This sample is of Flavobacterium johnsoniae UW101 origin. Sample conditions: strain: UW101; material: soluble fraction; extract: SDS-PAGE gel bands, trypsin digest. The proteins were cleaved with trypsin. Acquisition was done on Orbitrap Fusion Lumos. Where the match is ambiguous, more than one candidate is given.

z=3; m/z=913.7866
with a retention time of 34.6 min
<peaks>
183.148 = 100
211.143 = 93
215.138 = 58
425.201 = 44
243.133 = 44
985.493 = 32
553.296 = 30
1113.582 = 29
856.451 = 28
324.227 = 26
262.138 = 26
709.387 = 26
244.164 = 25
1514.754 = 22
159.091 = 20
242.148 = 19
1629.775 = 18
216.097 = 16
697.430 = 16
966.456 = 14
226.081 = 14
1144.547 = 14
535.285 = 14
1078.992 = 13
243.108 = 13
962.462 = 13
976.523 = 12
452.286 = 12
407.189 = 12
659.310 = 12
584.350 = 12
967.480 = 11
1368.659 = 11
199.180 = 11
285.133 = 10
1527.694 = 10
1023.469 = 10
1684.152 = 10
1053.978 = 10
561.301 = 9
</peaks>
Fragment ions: y2 at 262.138, y3 at 425.201, y4 at 553.296, y6 at 709.387, y7 at 856.451, y8 at 985.493, y9 at 1113.582, y13 at 1514.754, y14 at 1629.775, y17(2+) at 966.456, y18(2+) at 1023.469, b2 at 243.133, y3-H2O at 407.189, y4-H2O at 535.285, y8-H2O at 967.480, y19-NH3(2+) at 1078.992, a2 at 215.138, int(PL-CO) at 183.148, int(PL) at 211.143, int(NT) at 216.097, int(LQ) at 242.148, int(QN) at 243.108, int(PLL) at 324.227, int(PLLQ) at 452.286, W immonium at 159.091
Shortlist: {"LEPLLQNTSNN[+0.9840]GGTWKEFGVKYDK": "strong, 95%"}
Calculated mass: 2738.3552 Da
Precursor error: -6.3 ppm
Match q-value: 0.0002
Protein: Metal dependent phosphohydrolase (Fjoh_4880, A5FA91)
Location: 165-188
Species: Flavobacterium johnsoniae
Order not fixed by the main ion series: L1-E2, P3-Q6, T8-N10, G12-W15, G19-V20, D23-K24